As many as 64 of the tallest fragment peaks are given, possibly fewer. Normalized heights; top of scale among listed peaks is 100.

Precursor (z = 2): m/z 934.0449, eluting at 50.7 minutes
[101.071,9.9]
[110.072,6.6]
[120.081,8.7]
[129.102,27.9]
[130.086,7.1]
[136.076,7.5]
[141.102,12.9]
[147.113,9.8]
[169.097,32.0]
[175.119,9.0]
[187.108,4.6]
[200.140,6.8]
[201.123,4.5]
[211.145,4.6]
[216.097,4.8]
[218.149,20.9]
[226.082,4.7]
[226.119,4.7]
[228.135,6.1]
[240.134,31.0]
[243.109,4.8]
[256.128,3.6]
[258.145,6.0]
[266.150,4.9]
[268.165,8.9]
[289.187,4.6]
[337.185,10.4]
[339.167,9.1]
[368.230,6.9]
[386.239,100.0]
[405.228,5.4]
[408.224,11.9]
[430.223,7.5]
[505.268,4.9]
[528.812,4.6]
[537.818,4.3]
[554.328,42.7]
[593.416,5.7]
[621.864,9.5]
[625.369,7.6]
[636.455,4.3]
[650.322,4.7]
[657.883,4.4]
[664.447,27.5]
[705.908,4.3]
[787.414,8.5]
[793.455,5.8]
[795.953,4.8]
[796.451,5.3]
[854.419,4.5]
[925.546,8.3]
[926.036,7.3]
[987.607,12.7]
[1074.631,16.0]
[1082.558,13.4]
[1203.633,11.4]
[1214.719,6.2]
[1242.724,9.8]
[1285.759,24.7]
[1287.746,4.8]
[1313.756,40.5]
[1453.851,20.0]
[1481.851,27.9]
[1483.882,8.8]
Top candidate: RPLILAPPESPAAPAPAAK, 99%
Formula: C86H143N23O23; Calculated mass: 1866.0727 Da; Precursor mass error: +1.4 ppm; Intensity explained: 76%; From protein: Ribosomal L1 domain-containing protein CG13096 (CG13096, Q9VLK2); Location: 80-98; Organism: Drosophila melanogaster
Fragment annotation: 129.102: y1-H2O; 130.086: y1-NH3; 141.102: internal-AP-CO; 147.113: y1; 169.097: internal-AP; 200.140: y2-H2O; 201.123: y2-NH3; 211.145: internal-PL; 218.149: y2; 240.134: internal-PAA; 256.128: internal-SPA; 266.150: internal-APP; 289.187: y3; 337.185: internal-PAAP; 368.230: y4-H2O; 386.239: y4; 408.224: internal-PAAPA; 505.268: y11 2+; 528.812: b10-H2O 2+; 537.818: b10 2+; 554.328: y6; 593.416: b5; 621.864: b12 2+; 625.369: y7; 636.455: a6; 664.447: b6; 705.908: b14 2+; 793.455: y9; 987.607: b9; 1074.631: b10; 1203.633: y13; 1214.719: a12; 1242.724: b12; 1285.759: a13; 1313.756: b13; 1453.851: a15; 1481.851: b15

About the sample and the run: The sample was sourced from Drosophila melanogaster. Proteins were digested with trypsin. Fragmentation was carried out by HCD, with Q Exactive as the instrument.